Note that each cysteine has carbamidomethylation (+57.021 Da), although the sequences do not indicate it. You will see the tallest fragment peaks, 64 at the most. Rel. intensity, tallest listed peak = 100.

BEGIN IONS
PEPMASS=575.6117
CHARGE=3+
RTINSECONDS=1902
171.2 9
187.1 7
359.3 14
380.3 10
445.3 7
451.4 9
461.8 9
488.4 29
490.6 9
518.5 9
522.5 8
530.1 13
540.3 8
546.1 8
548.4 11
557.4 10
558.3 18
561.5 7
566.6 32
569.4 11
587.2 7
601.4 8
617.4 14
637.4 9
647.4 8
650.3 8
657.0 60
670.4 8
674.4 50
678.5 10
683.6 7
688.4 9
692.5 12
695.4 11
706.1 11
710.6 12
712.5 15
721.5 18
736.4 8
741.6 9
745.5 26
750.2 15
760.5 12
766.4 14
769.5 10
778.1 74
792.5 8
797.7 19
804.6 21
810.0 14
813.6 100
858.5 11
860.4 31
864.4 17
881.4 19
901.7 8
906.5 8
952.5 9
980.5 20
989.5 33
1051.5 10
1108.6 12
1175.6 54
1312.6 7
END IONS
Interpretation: VALEHWEDAGEELAR
Conf.: firm, 99%
Chemical formula: C75H113N21O26
Monoisotopic mass: 1723.8166 Da
Error: -1.9 ppm
Explained intensity: 57%
Bond coverage: 12 of 14
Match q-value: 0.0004
Order not fixed by the main ion series: L13-R15
Fragment ions:
359.3 → y3
488.4 → y4
617.4 → y5
674.4 → y6
745.5 → y7
860.4 → y8
989.5 → y9
1175.6 → y10
1312.6 → y11
657.0 → y11++
721.5 → y12++
778.1 → y13++
813.6 → y14++
171.2 → b2
736.4 → b6
980.5 → b8
490.6 → b8++
1051.5 → b9
1108.6 → b10
712.5 → y12-H2O++
804.6 → y14-H2O++

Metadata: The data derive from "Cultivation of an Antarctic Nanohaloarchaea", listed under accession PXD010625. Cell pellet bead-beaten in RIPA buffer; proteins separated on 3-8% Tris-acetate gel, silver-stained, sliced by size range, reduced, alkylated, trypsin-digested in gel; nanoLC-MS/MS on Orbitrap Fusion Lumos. Sample details: run type: fraction series; organism: Candidatus Nanohaloarchaeum antarcticus with Halorubrum lacusprofundi (enrichment co-culture); material: cells (whole cell protein extract); extract: SDS-PAGE gel slice, in-gel trypsin digest; fraction: gel slice below 52 kDa. Proteins were proteolysed with trypsin. Instrument: Orbitrap Fusion Lumos. Fragments were measured at unit resolution, so match them within 0.5 m/z.